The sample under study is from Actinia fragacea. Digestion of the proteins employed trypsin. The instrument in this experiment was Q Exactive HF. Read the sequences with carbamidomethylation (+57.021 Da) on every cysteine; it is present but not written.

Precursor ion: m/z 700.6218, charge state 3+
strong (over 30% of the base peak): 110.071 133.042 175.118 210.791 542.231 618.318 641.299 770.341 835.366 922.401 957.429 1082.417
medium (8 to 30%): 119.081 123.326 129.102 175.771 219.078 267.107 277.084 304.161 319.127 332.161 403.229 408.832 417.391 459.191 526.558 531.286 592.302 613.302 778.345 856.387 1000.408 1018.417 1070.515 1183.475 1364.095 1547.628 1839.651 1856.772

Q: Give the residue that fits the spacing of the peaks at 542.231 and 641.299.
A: The gap equals 99.068 and corresponds to valine (V), which has a residue mass of 99.068.

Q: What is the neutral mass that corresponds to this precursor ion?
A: 2098.844 Da, i.e. (m/z − 1.00728) × 3.

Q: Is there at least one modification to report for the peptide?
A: Yes, the peptide carries oxidation on M7.

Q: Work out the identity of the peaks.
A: 922.401 -> y_9 | 835.366 -> y_8 | 641.299 -> b_5 | 618.318 -> y_6 | 770.341 -> b_6 | 110.071 -> imm. H | 542.231 -> b_4 | 133.042 -> imm. C(cam) | 1082.417 -> y_10 | 175.118 -> y_1 | 531.286 -> y_5 | 778.345 -> y_7 | 267.107 -> b_2 | 1183.475 -> y_11 | 1018.417 -> b_8 | 277.084 -> int EM(ox) | 613.302 -> a_5 | 1000.408 -> b_8-H2O | 304.161 -> y_2 | 459.191 -> b_7++ | 403.229 -> y_3

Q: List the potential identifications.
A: {"HEFQVEM(ox)TCSGCSGAVER": "very high, 99%"}

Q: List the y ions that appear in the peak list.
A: y1, y2, y3, y5, y6, y7, y8, y9, y10 and y11.